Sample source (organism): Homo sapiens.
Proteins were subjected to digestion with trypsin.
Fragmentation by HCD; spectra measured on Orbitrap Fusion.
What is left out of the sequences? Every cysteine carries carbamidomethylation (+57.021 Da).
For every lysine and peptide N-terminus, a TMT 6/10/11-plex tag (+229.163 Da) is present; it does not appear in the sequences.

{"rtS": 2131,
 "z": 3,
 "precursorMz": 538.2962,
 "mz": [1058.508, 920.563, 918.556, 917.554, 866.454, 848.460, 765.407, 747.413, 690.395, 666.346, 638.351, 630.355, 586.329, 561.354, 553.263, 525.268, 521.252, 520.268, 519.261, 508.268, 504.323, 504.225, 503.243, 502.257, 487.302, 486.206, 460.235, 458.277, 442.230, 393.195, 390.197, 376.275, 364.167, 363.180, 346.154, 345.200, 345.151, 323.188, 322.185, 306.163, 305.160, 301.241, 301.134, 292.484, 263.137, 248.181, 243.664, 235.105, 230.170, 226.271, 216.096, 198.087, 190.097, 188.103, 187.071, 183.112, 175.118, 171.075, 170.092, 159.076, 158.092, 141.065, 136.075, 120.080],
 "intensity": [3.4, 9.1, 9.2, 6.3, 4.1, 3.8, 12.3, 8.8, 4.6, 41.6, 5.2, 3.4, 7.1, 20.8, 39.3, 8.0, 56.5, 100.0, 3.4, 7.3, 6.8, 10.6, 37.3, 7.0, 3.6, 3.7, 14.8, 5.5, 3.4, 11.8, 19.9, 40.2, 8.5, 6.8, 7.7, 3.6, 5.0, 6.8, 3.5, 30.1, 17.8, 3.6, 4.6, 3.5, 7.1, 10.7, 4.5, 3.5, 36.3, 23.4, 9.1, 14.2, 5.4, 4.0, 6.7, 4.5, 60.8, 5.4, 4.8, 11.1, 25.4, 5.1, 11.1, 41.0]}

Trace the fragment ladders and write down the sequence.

With a charge of 3+, the precursor at m/z 538.2962 amounts to 1611.867 Da as a neutral molecule.

Start at 19.018 (water plus a proton) and follow the y series from the C-terminus:
y1 376.275: +357.257 = K(+229.16)
y2 504.323: +128.048 = Q
y3 561.354: +57.031 = G
y4 690.395: +129.041 = E
y5 747.413: +57.018 = G
y6 848.460: +101.047 = T
Step from the last y ion to MH+: 764.41 = a stretch that the mass alone does not identify

b ions: N-terminus first, starting mass one proton (1.007):
b1 390.197: +389.190 = C(+57.02) with the terminal +229.16
b2 553.263: +163.066 = Y
b3 666.346: +113.083 = L/I
b4 765.407: +99.061 = V
b5 866.454: +101.047 = T

The matching peptide is CYLVTGEGQK; 1611.870 Da is its calculated mass. These steps cannot tell L from I.

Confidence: 99%
Peak identities:
* 136.075 = Imm-Y
* 230.170 = tag ion
* 376.275 = y(1)
* 390.197 = b(1)
* 487.302 = y(2)-17
* 504.323 = y(2)
* 525.268 = a(2)
* 553.263 = b(2)
* 561.354 = y(3)
* 638.351 = a(3)
* 666.346 = b(3)
* 690.395 = y(4)
* 747.413 = y(5)
* 765.407 = b(4)
* 848.460 = y(6)
* 866.454 = b(5)